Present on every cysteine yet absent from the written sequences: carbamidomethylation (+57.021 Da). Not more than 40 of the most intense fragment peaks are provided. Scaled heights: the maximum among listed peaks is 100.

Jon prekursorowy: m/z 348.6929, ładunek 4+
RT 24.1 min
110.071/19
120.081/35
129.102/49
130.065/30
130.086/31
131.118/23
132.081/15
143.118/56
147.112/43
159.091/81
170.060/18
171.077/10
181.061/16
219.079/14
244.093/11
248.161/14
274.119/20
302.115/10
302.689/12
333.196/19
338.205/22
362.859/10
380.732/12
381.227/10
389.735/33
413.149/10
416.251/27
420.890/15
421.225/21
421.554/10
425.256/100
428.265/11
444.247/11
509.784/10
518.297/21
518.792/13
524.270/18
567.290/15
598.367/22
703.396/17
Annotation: 147.11 = y1, 381.23 = y3, 333.20 = y5^2, 389.74 = y6^2, 425.26 = y7^2, 518.30 = y8^2, 129.10 = y1-H2O, 130.09 = y1-NH3, 509.78 = y8-NH3^2, 567.29 = y9-NH3^2, 244.09 = int QD, 274.12 = int DW-CO, 302.12 = int DW, 110.07 = imm(H), 159.09 = imm(W)
Best hit: LQDWALRQPHK - firm
Elemental formula: C63H98N20O16 | Precursor error: -3.2 ppm | Intensity explained: 50% | Backbone bonds with an ion: 6 of 10 | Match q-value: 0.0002 | Neutral mass: 1390.742 Da | Residues the ladder does not order: L1-D3, R7-Q8, P9-H10

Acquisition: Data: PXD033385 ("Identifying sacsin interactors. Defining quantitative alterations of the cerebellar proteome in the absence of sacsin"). Organisms in this study: Homo sapiens and Mus musculus. Conditions of this sample: strain: C57BL/6; material: cerebellum; genotype: wild type; extract: whole tissue lysate (8 M urea); method: Orbitrap Exploris 480. Protein digestion was performed with trypsin. MS/MS fragmentation: HCD.